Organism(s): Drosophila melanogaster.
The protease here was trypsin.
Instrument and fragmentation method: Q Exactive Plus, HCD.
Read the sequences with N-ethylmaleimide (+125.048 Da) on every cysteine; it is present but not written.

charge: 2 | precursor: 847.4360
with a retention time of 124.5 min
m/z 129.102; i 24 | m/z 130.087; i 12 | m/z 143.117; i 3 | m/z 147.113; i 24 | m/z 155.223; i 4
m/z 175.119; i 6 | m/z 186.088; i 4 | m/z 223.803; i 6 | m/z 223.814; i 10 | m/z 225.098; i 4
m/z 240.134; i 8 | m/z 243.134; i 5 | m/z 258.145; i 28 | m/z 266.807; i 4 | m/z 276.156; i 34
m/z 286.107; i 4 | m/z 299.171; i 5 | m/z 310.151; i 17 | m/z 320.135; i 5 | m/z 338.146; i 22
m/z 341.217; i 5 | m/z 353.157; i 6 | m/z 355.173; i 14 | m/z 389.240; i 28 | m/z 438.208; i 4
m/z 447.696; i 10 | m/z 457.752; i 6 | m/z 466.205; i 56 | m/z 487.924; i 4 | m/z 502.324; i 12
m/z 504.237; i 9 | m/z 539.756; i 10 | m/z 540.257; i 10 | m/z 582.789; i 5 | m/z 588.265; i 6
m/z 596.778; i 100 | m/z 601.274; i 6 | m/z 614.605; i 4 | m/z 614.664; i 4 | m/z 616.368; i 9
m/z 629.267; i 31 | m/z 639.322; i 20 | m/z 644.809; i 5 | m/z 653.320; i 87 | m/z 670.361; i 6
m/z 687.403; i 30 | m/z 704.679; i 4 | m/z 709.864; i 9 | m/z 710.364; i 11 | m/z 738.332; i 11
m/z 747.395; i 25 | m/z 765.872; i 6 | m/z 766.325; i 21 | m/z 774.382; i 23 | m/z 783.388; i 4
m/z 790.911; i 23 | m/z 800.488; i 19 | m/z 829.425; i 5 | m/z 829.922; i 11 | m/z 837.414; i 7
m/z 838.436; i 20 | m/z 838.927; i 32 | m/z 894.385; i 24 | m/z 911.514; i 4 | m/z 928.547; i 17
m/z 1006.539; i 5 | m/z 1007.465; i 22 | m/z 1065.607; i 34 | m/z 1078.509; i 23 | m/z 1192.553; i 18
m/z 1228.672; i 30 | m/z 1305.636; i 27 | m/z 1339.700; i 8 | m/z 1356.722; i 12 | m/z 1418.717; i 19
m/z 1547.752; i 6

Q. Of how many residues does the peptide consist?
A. Length: 14 residues.

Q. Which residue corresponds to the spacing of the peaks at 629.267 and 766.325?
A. It works out to 137.058, which fits histidine (H) (residue mass 137.059).

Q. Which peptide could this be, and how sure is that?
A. [Acetyl]-ASHQYHQIANLLEK
Probability: 0.99
Other contenders: none found

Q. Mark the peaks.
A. [(596.78, "b10(2+)"), (653.32, "b11(2+)"), (466.21, "b4"), (1065.61, "y9"), (276.16, "y2"), (838.93, "prec-NH3(2+)"), (629.27, "b5"), (687.40, "y6"), (1228.67, "y10"), (389.24, "y3"), (258.15, "y2-H2O"), (1305.64, "b11"), (747.40, "y12(2+)"), (147.11, "y1"), (894.39, "b7"), (129.10, "y1-H2O"), (790.91, "y13(2+)"), (1078.51, "b9"), (774.38, "b13(2+)"), (338.15, "b3"), (1007.47, "b8"), (766.33, "b6"), (838.44, "prec-H2O(2+)"), (800.49, "y7"), (1418.72, "b12"), (1192.55, "b10"), (928.55, "y8"), (310.15, "a3"), (502.32, "y4"), (130.09, "y1-NH3"), (1356.72, "y11"), (738.33, "a6"), (710.36, "b12(2+)+i"), (447.70, "b7(2+)"), (540.26, "b9(2+)+i"), (539.76, "b9(2+)"), (709.86, "b12(2+)"), (616.37, "y5"), (504.24, "b8(2+)"), (1339.70, "y11-NH3"), (588.27, "b10-NH3(2+)"), (765.87, "b13-NH3(2+)"), (601.27, "a5"), (1547.75, "b13"), (353.16, "int. SHQ"), (299.17, "int. IAN"), (644.81, "b11-NH3(2+)"), (243.13, "int. LE"), (341.22, "int. NLL"), (320.14, "b3-H2O"), (911.51, "y8-NH3"), (438.21, "a4"), (225.10, "int. SH"), (186.09, "int. AN")]

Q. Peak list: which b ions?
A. b3, b4, b5, b6, b7, b8, b9, b10, b11, b12 and b13.

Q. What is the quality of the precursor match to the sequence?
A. m/z (calc) = 847.4365; error = -0.5 ppm.